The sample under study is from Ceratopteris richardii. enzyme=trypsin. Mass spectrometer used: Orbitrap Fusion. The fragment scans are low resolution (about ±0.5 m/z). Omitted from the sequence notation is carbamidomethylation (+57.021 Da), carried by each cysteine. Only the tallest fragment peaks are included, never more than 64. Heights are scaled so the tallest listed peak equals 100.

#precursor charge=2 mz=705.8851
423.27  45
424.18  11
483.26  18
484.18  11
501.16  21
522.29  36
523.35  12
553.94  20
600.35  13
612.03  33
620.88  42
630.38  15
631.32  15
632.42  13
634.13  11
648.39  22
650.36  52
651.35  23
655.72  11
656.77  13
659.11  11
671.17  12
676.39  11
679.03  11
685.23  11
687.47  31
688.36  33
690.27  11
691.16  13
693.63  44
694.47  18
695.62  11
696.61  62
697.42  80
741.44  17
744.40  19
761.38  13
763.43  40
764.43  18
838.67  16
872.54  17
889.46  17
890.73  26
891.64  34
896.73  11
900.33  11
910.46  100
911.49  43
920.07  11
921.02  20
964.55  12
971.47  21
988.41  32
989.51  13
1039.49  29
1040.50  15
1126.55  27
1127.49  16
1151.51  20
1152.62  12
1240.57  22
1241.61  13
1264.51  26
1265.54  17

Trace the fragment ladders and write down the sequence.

With a charge of 2+, the precursor at m/z 705.8851 amounts to 1409.756 Da as a neutral molecule.

From a start of water plus a proton (19.018), the y ions read from the C-terminal end:
y(n) 423.27: +404.25 = an unassigned stretch
y(n) 522.29: +99.02 = V
y(n) 650.36: +128.07 = K/Q
y(n) 763.43: +113.07 = L/I
y(n) 910.46: +147.03 = F
y(n) 1039.49: +129.03 = E
y(n) 1126.55: +87.06 = S
y(n) 1240.57: +114.02 = N
Taking the last y ion from MH+ leaves 170.19 = a gap consistent with A + V, or G + L/I

The b-ion series, read from the N-terminus, with a start of 1.007 (one proton):
b(n) 501.16: +500.15 = an unassigned stretch
b(n) 761.38: +260.22 = a gap consistent with E + M, or F + L/I, or L/I + M(+15.99), or P + Y
b(n) 889.46: +128.08 = K/Q
b(n) 988.41: +98.95 = V
b(n) 1151.51: +163.10 = Y
b(n) 1264.51: +113.00 = L/I
From the final b ion to the whole peptide (MH+ minus water): 128.24 = K/Q

So far the sequence reads [gap 170.19]NSEFL(K/Q)VYL(K/Q), with masses in place of the unread parts. Any L could be I.

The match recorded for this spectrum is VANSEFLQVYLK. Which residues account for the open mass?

Gap 170.19 -> VA (170.106)
Whole peptide: calculated 1409.755 Da, measured 1409.756.

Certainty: 0.99
Peak annotations:
y3: 423.27
y3 isotope: 424.18
b5: 501.16
y4: 522.29
y4 isotope: 523.35
y10^2: 620.88
y5: 650.36
y5 isotope: 651.35
parent-18^2: 696.61
b7: 761.38
y6: 763.43
y6 isotope: 764.43
b8: 889.46
y7: 910.46
y7 isotope: 911.49
b9-17: 971.47
b9: 988.41
b9 isotope: 989.51
y8: 1039.49
y8 isotope: 1040.50
y9: 1126.55
y9 isotope: 1127.49
b10: 1151.51
b10 isotope: 1152.62
y10: 1240.57
y10 isotope: 1241.61
b11: 1264.51
b11 isotope: 1265.54